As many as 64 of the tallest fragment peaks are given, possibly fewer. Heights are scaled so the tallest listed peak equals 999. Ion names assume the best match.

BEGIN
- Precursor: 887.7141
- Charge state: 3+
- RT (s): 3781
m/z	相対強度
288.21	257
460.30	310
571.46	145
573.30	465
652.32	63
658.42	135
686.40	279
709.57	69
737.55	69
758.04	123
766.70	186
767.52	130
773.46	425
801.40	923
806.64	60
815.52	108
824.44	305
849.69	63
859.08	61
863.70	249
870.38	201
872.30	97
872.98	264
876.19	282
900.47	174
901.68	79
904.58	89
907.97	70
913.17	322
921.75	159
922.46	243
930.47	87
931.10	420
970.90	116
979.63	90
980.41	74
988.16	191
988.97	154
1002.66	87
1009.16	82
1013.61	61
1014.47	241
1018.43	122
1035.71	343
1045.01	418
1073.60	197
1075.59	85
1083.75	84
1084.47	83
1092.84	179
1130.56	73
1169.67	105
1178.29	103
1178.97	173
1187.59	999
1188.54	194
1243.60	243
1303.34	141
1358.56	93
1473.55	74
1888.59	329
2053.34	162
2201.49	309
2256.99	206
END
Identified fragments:
m/z 288.21: y2 +LR
m/z 460.30: y4 +GD
m/z 573.30: y5 +L
m/z 686.40: y6 +I
m/z 801.40: y7 +D
m/z 900.47: y8 +V
m/z 1014.47: y9 +N
m/z 1243.60: y11 +DN
m/z 1358.56: y12 +N(+0.98)
m/z 1473.55: y13 +D
m/z 737.55: y13 2+
m/z 859.08: y15 2+ +QD
m/z 1888.59: y17 +N(+0.98)G
m/z 1002.66: y18 2+ +D
m/z 571.46: b5
m/z 658.42: b6 +S
m/z 773.46: b7 +D
m/z 1073.60: b10 +N(+0.98)GQ
m/z 1303.34: b12 +DD
m/z 652.32: b12 2+
m/z 709.57: b13 2+ +N(+0.98)
m/z 824.44: b15 2+ +DN
m/z 931.10: b17 2+ +NV
m/z 988.16: b18 2+ +D
m/z 1045.01: b19 2+ +I
m/z 1187.59: b22 2+ +LGD
m/z 849.69: y15-H2O 2+
m/z 870.38: b8-H2O
m/z 815.52: b15-H2O 2+
m/z 872.30: b16-H2O 2+
m/z 921.75: b17-H2O 2+
m/z 1092.84: b20-H2O 2+ or b20-NH3 2+
Top candidate: GRDNQSDN(+0.98)GQDDN(+0.98)DNNVDILGDLR
Conf.: 45%
Competing matches: GRDNQSDN(+0.98)GQDDNDN(+0.98)NVDILGDLR (35%); GRDNQSDNGQ(+0.98)DDN(+0.98)DNNVDILGDLR (5%); GRDNQSDNGQ(+0.98)DDNDN(+0.98)NVDILGDLR (5%)
Too few site-determining ions to place the modification firmly.
Source protein: Uncharacterized protein (NPIL_72661, A0A8X6MMH5) | Species: Nephila pilipes | Neutral mass: 2660.120 Da

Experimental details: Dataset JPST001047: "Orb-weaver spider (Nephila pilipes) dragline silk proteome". Sample species: Nephila pilipes. The sample: material: dragline silk. The digestion used trypsin. Instrument: LTQ Orbitrap. Low-resolution MS/MS; allow 0.5 m/z on fragment masses.